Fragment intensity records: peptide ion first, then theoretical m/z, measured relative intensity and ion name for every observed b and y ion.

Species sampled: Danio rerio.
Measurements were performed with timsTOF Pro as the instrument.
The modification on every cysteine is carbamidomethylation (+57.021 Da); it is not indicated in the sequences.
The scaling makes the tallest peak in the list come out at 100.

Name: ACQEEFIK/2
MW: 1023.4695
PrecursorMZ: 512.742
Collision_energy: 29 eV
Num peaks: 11
232.08 15 b_2
260.20 39 y_2
360.13 69 b_3
407.27 44 y_3
489.18 27 b_4
536.31 49 y_4
618.22 25 b_5
665.35 100 y_5
765.29 26 b_6
793.41 13 y_6
953.44 14 y_7

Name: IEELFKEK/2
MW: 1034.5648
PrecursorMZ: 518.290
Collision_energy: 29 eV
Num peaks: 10
243.13 12 b_2
276.16 38 y_2
372.18 100 b_3
404.25 98 y_3
485.26 48 b_4
551.32 14 y_4
664.40 17 y_5
793.45 68 y_6
889.47 46 b_7
922.49 75 y_7

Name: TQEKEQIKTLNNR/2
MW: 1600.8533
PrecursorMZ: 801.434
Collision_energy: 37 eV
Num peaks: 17
230.11 54 b_2
289.16 35 y_2
359.16 48 b_3
403.20 66 y_3
487.25 35 b_4
516.29 48 y_4
616.29 33 b_5
617.34 100 y_5
744.35 57 b_6
745.43 63 y_6
857.44 26 b_7
858.52 61 y_7
985.53 23 b_8
986.57 40 y_8
1086.58 59 b_9
1115.62 26 y_9
1313.71 57 b_11

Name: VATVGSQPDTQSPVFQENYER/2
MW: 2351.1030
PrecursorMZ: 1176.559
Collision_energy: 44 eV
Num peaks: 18
272.16 20 b_3
304.16 57 y_2
371.23 44 b_4
428.25 80 b_5
467.22 50 y_3
515.28 72 b_6
581.27 46 y_4
643.34 100 b_7
710.31 43 y_5
740.39 56 b_8
838.37 98 y_6
855.42 43 b_9
956.47 35 b_10
985.44 26 y_7
1084.53 46 b_11
1171.56 17 b_12
1181.56 17 y_9
1642.81 39 b_16

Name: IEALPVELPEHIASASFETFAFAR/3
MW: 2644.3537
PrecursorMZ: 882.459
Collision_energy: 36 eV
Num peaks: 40
243.13 77 b_2
246.16 44 y_2
314.17 100 b_3
393.22 57 y_3
464.26 66 y_4
494.75 8 y_8 2+
524.31 28 b_5
538.26 61 y_9 2+
573.78 53 y_10 2+
611.33 51 y_5
614.83 74 b_11 2+
617.30 68 y_11 2+
623.38 8 b_6
671.37 46 b_12 2+
706.89 40 b_13 2+
709.36 13 y_13 2+
712.38 39 y_6
750.41 60 b_14 2+
752.42 40 b_7
777.89 45 y_14 2+
785.93 48 b_15 2+
829.44 21 b_16 2+
841.42 46 y_7
842.41 23 y_15 2+
865.50 9 b_8
890.94 72 y_16 2+
947.48 32 y_17 2+
967.50 57 b_18 2+
988.49 21 y_8
1012.00 49 y_18 2+
1061.53 21 y_19 2+
1075.52 34 y_9
1091.56 8 b_20 2+
1146.56 32 y_10
1166.60 29 y_21 2+
1202.12 52 y_22 2+
1233.59 9 y_11
1266.64 67 y_23 2+
1304.63 23 y_12
1417.71 25 y_13